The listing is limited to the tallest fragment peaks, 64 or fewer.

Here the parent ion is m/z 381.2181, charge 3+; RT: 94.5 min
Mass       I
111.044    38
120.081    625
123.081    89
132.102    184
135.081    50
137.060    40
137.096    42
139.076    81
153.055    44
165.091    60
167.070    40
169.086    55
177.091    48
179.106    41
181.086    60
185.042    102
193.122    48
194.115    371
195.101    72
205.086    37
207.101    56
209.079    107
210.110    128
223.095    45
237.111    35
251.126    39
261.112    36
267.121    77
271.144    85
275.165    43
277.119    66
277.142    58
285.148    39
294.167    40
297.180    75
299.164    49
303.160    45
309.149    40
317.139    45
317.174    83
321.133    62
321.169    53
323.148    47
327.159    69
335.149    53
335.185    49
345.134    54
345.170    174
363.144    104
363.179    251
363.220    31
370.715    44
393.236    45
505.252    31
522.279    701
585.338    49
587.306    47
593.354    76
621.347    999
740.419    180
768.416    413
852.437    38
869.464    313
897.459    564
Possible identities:
1. RHVEVFELL (0.99)
Modifications: none
Molecular formula: C53H84N14O14
Theoretical neutral mass: 1140.6291 Da
Error: +2.9 ppm
Bonds covered: 7 of 8
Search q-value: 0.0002
Species: Homo sapiens
Order not fixed by the main ion series: R1-H2
Fragment matches: [(120.081, "imm F"), (132.102, "y1"), (139.076, "b2-17^2+"), (277.119, "int FE"), (277.142, "b2-17"), (294.167, "b2"), (393.236, "b3"), (505.252, "b4-17"), (522.279, "b4"), (593.354, "a5"), (621.347, "b5"), (740.419, "a6"), (768.416, "b6"), (869.464, "a7"), (897.459, "b7")]

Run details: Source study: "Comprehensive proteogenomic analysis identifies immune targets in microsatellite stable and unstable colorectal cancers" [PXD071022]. Sample species: Homo sapiens. Recorded for this sample: material: primary tumor tissue (colon); clinical group: colorectal adenocarcinoma; extract: HLA class I peptides (W6/32 immunoprecipitation). The peptides were measured without protease digestion. What were the spectra measured on? Orbitrap Ascend.